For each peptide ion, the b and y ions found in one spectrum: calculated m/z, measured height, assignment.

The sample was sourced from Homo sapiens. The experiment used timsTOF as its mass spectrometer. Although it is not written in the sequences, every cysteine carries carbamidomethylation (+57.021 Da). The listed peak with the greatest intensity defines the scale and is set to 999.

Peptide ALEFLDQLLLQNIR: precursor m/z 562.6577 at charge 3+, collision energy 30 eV
1112.642 = 276 = y9
930.493 = 421 = b8
869.557 = 390 = y7
817.409 = 785 = b7
756.473 = 565 = y6
689.350 = 603 = b6
643.389 = 509 = y5
574.324 = 295 = b5
530.305 = 999 = y4
461.239 = 911 = b4
402.246 = 842 = y3

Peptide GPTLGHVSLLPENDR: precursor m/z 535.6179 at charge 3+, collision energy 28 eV
1042.553 = 94 = y9
975.562 = 71 = b10
943.484 = 120 = y8
862.478 = 106 = b9
856.452 = 65 = y7
749.394 = 92 = b8
743.368 = 135 = y6
725.886 = 234 = y13²⁺
675.362 = 202 = y12²⁺
662.362 = 73 = b7
630.284 = 999 = y5
618.820 = 192 = y11²⁺
601.332 = 90 = b12²⁺
563.294 = 161 = b6
533.231 = 131 = y4
431.743 = 302 = b9²⁺
404.189 = 232 = y3
315.646 = 300 = y5²⁺
256.129 = 263 = b3

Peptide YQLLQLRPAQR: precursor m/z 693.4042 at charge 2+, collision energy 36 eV
1211.690 = 558 = b10
1094.679 = 657 = y9
981.595 = 396 = y8
915.541 = 342 = b7
868.511 = 756 = y7
740.453 = 486 = y6
646.356 = 513 = b5
627.369 = 846 = y5
518.297 = 378 = b4
471.267 = 477 = y4
405.213 = 810 = b3
374.215 = 999 = y3
303.178 = 774 = y2
292.129 = 837 = b2

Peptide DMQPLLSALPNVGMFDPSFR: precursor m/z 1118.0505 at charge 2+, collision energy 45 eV
1537.747 = 439 = y14
1266.594 = 467 = y11
969.507 = 906 = b9
956.429 = 467 = y8
856.423 = 308 = b8
785.386 = 924 = b7
698.354 = 448 = b6
621.299 = 439 = y5
585.270 = 261 = b5
506.272 = 999 = y4
472.186 = 700 = b4

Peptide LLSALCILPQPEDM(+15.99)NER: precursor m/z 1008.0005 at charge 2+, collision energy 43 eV
1630.756 = 431 = y13
1244.558 = 241 = y10
1131.474 = 740 = y9
1109.639 = 431 = b10
906.362 = 999 = y7
884.527 = 413 = b8
565.240 = 250 = y4
498.329 = 431 = b5

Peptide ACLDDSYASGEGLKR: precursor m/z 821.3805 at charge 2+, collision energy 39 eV
980.516 = 674 = y9
817.453 = 999 = y8
746.416 = 581 = y7
659.383 = 581 = y6
473.319 = 453 = y4
232.075 = 581 = b2

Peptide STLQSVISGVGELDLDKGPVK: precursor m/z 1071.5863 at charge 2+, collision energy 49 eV
1526.842 = 908 = y15
1413.758 = 869 = y14
1326.726 = 467 = y13
984.572 = 298 = y9
873.468 = 843 = b9
871.488 = 571 = y8
756.461 = 999 = y7
729.414 = 804 = b7
616.330 = 545 = b6
528.350 = 493 = y5
517.262 = 700 = b5

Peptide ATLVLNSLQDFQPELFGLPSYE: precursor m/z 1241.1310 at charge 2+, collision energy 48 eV
1330.700 = 119 = b12
1202.642 = 149 = b11
1151.562 = 310 = y10
1055.573 = 421 = b10
940.546 = 234 = b9
925.467 = 217 = y8
812.488 = 268 = b8
812.383 = 200 = y7
699.404 = 387 = b7
665.314 = 302 = y6
612.372 = 323 = b6
495.209 = 999 = y4
311.124 = 459 = y2
286.176 = 442 = b3